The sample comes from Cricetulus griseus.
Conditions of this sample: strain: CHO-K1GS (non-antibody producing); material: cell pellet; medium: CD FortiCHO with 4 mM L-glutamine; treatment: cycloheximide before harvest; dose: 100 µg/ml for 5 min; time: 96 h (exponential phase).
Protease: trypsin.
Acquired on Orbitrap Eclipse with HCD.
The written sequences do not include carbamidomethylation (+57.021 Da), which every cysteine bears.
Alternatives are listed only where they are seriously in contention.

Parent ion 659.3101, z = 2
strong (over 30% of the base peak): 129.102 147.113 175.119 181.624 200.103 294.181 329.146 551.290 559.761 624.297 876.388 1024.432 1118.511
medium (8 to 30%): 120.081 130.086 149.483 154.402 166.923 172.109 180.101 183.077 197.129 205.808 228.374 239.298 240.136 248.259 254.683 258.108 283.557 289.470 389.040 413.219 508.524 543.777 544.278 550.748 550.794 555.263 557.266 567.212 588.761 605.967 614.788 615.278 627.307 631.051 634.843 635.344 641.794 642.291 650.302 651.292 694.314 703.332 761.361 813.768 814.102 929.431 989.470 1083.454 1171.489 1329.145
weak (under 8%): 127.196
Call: AQEIDHSNEFK (near certain, 99%)
Monoisotopic mass: 1316.5997 Da
Error: +4.5 ppm
Share of listed intensity explained: 49%
Bond coverage: 7 of 10
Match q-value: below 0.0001
Neutral mass: 1316.606 Da
Stretches of unproven order: A1-Q2, S7-E9
Marked peaks: 120.08 is imm F, 129.10 is y1-H2O, 130.09 is y1-NH3, 147.11 is y1, 172.11 is a2, 183.08 is b2-NH3, 200.10 is b2, 258.11 is internal QE, 294.18 is y2, 329.15 is b3, 550.75 is y9-H2O(2+), 559.76 is y9(2+), 614.79 is y10-H2O(2+), 615.28 is y10-NH3(2+), 624.30 is y5, 650.30 is precursor-H2O(2+), 694.31 is b6, 761.36 is y6, 876.39 is y7, 989.47 is y8, 1024.43 is b9, 1118.51 is y9